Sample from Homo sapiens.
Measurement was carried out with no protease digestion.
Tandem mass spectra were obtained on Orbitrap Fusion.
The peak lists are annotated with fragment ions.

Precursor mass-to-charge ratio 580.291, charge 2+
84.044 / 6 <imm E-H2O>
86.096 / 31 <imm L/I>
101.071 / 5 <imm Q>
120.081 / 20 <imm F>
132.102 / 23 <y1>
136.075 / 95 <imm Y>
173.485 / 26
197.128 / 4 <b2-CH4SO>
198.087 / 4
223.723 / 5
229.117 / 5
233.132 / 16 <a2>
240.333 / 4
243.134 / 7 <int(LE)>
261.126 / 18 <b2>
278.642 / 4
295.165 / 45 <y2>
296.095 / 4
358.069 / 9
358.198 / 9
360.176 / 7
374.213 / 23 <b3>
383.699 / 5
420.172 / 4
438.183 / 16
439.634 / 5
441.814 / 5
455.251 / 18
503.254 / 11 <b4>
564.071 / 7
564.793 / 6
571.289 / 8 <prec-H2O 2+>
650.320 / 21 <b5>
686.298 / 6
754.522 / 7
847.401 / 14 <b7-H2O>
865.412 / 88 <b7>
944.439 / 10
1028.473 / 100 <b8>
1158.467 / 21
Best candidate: M[+15.9949]LLEFSQYL
Assignment confidence: 0.99
PTMs: oxidation on M1 | Chemical formula: C54H82N10O16S | Calculated monoisotopic mass: 1158.5631 Da | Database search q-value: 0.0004 | Residues whose order the peaks leave open: M1-L2, S6-Q7